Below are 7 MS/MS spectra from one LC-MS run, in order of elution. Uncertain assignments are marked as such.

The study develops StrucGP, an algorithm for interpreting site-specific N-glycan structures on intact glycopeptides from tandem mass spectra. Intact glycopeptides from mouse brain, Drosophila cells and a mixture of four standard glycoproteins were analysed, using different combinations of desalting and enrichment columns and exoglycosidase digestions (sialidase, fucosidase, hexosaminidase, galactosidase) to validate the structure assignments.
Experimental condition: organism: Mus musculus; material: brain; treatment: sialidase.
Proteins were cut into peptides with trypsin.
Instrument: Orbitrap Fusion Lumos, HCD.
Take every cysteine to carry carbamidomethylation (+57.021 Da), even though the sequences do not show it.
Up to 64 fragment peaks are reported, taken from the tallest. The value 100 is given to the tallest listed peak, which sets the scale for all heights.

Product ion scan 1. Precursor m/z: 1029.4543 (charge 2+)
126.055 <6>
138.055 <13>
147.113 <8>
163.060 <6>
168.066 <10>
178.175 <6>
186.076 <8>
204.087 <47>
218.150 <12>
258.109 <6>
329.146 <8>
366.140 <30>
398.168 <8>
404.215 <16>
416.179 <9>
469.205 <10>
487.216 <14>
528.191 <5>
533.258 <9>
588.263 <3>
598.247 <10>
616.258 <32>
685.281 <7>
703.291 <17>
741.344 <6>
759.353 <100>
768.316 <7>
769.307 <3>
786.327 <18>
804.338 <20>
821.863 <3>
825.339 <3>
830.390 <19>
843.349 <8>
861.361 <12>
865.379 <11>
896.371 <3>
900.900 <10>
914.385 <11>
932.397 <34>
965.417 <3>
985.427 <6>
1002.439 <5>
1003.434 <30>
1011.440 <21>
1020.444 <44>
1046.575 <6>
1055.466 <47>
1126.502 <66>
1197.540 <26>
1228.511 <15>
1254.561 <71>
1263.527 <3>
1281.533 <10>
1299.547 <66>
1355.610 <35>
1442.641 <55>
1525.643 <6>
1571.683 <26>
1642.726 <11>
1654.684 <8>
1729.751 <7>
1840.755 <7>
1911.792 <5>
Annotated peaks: 147.11 y1 | 218.15 y2 | 258.11 b3 | 329.15 b4 | 398.17 b5-H2O | 404.22 y4 | 416.18 b5 | 469.21 b6-H2O | 487.22 b6 | 533.26 y5 | 588.26 a7 | 598.25 b7-H2O | 616.26 b7 | 685.28 b8-H2O | 703.29 b8 | 741.34 y7-H2O | 759.35 y7 | 786.33 b9-H2O | 804.34 b9 | 821.86 y18²⁺ | 830.39 y8 | 843.35 b10-H2O | 861.36 b10 | 865.38 y19²⁺ | 900.90 y20²⁺ | 914.39 b11-H2O | 932.40 b11 | 965.42 y21²⁺ | 985.43 b12-H2O | 1003.43 b12 | 1020.44 prec-H2O²⁺ | 1055.47 y11 | 1126.50 y12 | 1197.54 y13 | 1228.51 b15 | 1254.56 y14 | 1281.53 b16-H2O | 1299.55 b16 | 1355.61 y15 | 1442.64 y16 | 1525.64 b18 | 1571.68 y17 | 1642.73 y18 | 1654.68 b19 | 1729.75 y19 | 1840.76 b21 | 1911.79 b22
ID: AGEASAESTGAAD(-h2o)GAAPEEGEAK
Confidence: probable, 85%
Competing matches: none of these, outside chance, 15%
Mods: dehydration on D13
Molecular formula: C82H128N24O38
Precursor mass error: +5.8 ppm
Protein: Brain acid soluble protein 1 (Basp1, Q91XV3)
Species: Mus musculus
Measured neutral mass: 2056.894 Da

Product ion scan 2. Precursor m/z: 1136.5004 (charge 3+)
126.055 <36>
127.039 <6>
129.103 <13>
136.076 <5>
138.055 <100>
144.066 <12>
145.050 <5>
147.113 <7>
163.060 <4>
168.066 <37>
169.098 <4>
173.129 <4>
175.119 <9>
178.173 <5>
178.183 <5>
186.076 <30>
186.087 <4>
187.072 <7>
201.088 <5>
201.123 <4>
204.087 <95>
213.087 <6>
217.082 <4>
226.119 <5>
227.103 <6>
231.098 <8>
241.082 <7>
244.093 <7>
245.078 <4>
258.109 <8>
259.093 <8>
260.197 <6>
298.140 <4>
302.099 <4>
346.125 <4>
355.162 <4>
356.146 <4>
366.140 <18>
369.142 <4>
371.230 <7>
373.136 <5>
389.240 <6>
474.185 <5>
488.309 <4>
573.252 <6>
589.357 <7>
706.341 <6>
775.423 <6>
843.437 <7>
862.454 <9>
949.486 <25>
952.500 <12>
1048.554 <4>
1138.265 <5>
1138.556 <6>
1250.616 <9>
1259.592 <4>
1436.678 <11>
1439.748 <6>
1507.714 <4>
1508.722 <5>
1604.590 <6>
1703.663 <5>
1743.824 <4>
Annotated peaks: 129.10 y1-H2O | 147.11 y1 | 187.07 b2 | 260.20 y2 | 302.10 b3 | 371.23 y3-H2O | 389.24 y3 | 488.31 y4 | 589.36 y5 | 775.42 y7 | 862.45 y8 | 949.49 y9 | 1048.55 y10 | 1250.62 y12 | 1436.68 y14 | 1507.71 y15 | 1508.72 y15+i
ID: GQ(deam)DNQDSSHQESSLQQEAGEDSVSSGETVELK selected as M+1
Confidence: probable, 85%
Competing matches: none of these, outside chance, 15%
Mods: deamidation on Q2
Molecular formula: C134H212N40O64
Protein: Oxidation resistance protein 1 (Oxr1, Q4KMM3)
Species: Mus musculus
Measured neutral mass: 3406.479 Da (M+1 peak)

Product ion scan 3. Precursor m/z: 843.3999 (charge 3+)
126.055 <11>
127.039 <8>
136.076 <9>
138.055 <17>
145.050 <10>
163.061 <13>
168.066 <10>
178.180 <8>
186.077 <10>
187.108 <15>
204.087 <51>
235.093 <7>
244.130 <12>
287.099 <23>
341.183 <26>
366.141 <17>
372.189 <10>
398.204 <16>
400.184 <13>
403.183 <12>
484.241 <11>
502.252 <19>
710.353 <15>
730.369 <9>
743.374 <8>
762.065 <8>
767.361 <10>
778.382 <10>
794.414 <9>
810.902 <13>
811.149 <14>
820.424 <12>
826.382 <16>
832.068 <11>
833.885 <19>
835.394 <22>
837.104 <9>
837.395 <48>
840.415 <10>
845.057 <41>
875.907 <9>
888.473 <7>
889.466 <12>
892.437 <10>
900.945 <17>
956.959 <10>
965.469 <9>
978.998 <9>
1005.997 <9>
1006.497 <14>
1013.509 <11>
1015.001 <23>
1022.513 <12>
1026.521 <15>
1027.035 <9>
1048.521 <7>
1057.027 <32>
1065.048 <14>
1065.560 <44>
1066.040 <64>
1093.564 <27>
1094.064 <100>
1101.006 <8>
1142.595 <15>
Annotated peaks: no assignments
ID: unidentified
Measured neutral mass: 2527.178 Da

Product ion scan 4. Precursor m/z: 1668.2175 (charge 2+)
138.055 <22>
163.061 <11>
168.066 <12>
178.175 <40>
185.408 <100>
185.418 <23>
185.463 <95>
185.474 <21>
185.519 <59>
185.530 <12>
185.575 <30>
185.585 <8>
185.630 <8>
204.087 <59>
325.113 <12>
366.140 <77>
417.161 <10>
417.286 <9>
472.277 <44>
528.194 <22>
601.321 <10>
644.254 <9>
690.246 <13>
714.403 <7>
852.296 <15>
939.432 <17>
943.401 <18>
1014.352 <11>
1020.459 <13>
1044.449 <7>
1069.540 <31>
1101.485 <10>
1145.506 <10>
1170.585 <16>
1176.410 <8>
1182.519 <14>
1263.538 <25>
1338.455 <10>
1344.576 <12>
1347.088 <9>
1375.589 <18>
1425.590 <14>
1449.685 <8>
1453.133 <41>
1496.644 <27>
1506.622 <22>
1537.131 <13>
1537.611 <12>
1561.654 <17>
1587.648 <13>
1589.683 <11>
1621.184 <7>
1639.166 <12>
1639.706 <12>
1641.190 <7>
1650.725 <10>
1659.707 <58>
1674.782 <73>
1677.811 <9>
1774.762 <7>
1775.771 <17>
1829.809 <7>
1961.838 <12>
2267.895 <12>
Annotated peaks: 417.16 int. TEGE | 472.28 y4 | 601.32 y5 | 644.25 b7 | 714.40 y6 | 943.40 b10 | 1044.45 b11 | 1069.54 y9 | 1145.51 b12 | 1170.59 y10 | 1375.59 b14 | 1561.65 b16 | 1639.71 y30²⁺ | 1659.71 prec-NH3²⁺ | 1774.76 y15
ID: GSAESPDEGITTTEGEGECEQ(deam)TPEELEPVEK
Confidence: probable, 85%
Competing matches: none of these, outside chance, 15%
Mods: deamidation on Q21
Molecular formula: C135H211N33O63S
Precursor mass error: +4.9 ppm
Protein: Microtubule-associated protein 1B (Map1b, P14873)
Species: Mus musculus
Measured neutral mass: 3334.420 Da

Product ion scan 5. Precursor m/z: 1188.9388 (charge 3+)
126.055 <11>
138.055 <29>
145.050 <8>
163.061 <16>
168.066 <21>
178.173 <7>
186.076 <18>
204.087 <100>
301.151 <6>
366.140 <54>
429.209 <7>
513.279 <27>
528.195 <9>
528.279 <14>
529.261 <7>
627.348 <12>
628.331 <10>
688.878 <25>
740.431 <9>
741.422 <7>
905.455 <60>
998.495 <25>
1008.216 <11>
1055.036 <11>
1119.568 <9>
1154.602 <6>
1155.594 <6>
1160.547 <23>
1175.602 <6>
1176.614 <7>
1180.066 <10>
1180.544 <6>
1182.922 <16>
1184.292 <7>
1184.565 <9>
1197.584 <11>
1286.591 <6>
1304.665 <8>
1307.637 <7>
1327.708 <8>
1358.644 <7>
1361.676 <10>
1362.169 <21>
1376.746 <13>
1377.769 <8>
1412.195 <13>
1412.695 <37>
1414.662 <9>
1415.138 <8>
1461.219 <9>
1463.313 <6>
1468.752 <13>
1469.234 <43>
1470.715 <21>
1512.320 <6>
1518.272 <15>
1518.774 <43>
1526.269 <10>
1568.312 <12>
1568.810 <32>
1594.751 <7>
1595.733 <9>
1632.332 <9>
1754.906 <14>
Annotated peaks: 301.15 b4 | 429.21 b5 | 513.28 y5 | 528.28 b6 | 627.35 b7 | 740.43 b8 | 905.46 y18²⁺ | 998.50 y19²⁺ | 1055.04 y20²⁺ | 1119.57 y21²⁺ | 1182.92 prec-NH3³⁺ | 1304.67 y24²⁺ | 1362.17 y25²⁺ | 1412.70 y26²⁺ | 1461.22 b28-NH3²⁺ | 1469.23 y27²⁺ | 1518.77 y28²⁺ | 1526.27 b29²⁺ | 1568.31 y29²⁺ | 1568.81 b15 | 1632.33 y30²⁺ | 1754.91 b16
ID: TAGAQVVLTDQELQ(deam)LWPSDLDKPSASEGLPPGSR selected as M+1
Confidence: probable, 90%
Mods: deamidation on Q14
Molecular formula: C155H247N41O55
Protein: 2',3'-cyclic-nucleotide 3'-phosphodiesterase (Cnp, P16330)
Species: Mus musculus
Measured neutral mass: 3563.795 Da (M+1 peak)

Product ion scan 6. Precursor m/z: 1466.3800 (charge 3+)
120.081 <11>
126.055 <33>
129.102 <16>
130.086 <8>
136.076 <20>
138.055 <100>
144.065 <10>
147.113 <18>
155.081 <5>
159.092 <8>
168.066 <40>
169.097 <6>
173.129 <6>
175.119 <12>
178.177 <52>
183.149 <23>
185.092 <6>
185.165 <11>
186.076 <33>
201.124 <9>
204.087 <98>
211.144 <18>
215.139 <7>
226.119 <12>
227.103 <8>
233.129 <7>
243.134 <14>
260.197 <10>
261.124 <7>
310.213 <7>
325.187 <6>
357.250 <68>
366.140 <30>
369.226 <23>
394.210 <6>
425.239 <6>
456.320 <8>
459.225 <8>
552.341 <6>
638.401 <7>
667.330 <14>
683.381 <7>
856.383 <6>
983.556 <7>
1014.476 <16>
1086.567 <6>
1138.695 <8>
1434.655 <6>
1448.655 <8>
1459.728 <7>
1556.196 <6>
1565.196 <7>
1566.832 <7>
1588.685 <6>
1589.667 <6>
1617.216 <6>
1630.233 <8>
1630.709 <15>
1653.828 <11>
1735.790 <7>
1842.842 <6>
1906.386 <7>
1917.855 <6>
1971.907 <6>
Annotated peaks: 120.08 immonium F | 129.10 y1-H2O | 130.09 y1-NH3 | 136.08 immonium Y | 147.11 y1 | 201.12 a2 | 260.20 y2 | 357.25 y3 | 456.32 y4 | 1086.57 b10 | 1138.70 y10 | 1556.20 b28-NH3²⁺ | 1630.23 b29²⁺
ID: LN(deam)QATVTSNRPGLFYGQCSEICGSN(deam)HSFMPIVLEMVPLK
Confidence: outside chance, 10%
Competing matches: LN(deam)QATVTSNRPGLFYGQ(deam)CSEICGSNHSFMPIVLEMVPLK, outside chance, 10%; LNQ(deam)ATVTSNRPGLFYGQCSEICGSN(deam)HSFMPIVLEMVPLK, outside chance, 5%; LNQ(deam)ATVTSNRPGLFYGQ(deam)CSEICGSNHSFMPIVLEMVPLK, outside chance, 5%; none of these, favoured, 70%
The site of the modification is ambiguous.
Measured neutral mass: 4396.118 Da

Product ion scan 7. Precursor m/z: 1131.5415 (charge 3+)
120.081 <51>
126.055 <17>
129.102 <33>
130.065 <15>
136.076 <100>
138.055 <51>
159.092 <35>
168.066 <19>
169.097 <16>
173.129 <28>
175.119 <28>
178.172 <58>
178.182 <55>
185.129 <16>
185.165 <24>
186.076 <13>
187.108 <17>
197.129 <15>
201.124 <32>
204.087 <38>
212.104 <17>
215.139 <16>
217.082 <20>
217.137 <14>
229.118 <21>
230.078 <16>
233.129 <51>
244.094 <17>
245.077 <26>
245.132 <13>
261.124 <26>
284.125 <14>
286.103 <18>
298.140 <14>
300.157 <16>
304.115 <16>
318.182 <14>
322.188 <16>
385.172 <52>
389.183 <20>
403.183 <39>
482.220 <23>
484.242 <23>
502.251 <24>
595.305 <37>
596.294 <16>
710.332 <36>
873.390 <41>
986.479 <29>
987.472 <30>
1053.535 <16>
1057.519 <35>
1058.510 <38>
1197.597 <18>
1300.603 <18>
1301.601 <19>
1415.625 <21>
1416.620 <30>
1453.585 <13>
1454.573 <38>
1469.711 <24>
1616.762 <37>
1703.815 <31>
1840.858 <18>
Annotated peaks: 120.08 immonium F | 175.12 y1 | 185.13 b2 | 300.16 b3 | 322.19 y5-H2O²⁺ | 1053.54 y9 | 1197.60 y11 | 1469.71 y15 | 1616.76 y16 | 1703.82 y17 | 1840.86 y18
ID: LADQ(deam)CTGLQ(deam)GFLVFHSFGGGTGSGFTSLLMER
Confidence: outside chance, 35%
Competing matches: LADQCTGLQ(deam)GFLVFHSFGGGTGSGFTSLLMER selected as M+1, outside chance, 25%; LADQ(deam)CTGLQGFLVFHSFGGGTGSGFTSLLMER selected as M+1, outside chance, 25%; none of these, outside chance, 15%
Deamidation and a 13C precursor both add about 1 Da.
Measured neutral mass: 3391.603 Da